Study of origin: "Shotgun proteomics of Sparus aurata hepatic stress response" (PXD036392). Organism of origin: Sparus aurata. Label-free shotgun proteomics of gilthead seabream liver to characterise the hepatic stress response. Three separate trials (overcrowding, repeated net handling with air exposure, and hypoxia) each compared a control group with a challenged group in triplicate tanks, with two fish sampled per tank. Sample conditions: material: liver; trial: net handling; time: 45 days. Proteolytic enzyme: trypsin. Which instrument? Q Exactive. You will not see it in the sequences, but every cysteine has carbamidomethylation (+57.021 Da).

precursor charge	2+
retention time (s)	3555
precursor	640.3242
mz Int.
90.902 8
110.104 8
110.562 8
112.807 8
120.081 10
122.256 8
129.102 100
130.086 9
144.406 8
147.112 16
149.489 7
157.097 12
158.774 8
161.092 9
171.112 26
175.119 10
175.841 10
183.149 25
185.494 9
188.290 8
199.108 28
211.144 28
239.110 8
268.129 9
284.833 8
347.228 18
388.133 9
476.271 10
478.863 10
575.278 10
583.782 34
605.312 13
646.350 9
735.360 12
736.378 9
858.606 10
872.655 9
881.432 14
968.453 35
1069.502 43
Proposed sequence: LPTSFEEETVK
ID confidence: 99%
Mods: none; Bonds covered: 7 of 10; From protein: Asparagine synthetase [glutamine-hydrolyzing] (ASNS, A0A671WEI7); Organism: Sparus aurata; Precursor neutral mass: 1278.634 Da; Stretches of unproven order: S4-E6, T9-V10
Annotation:
* 147.112 = y1
* 347.228 = y3
* 476.271 = y4
* 605.312 = y5
* 968.453 = y8
* 1069.502 = y9
* 583.782 = y10 2+
* 211.144 = b2
* 129.102 = y1-H2O
* 130.086 = y1-NH3
* 183.149 = a2
* 171.112 = PT-CO internal
* 199.108 = PT internal
* 388.133 = EEE internal
* 120.081 = imm. F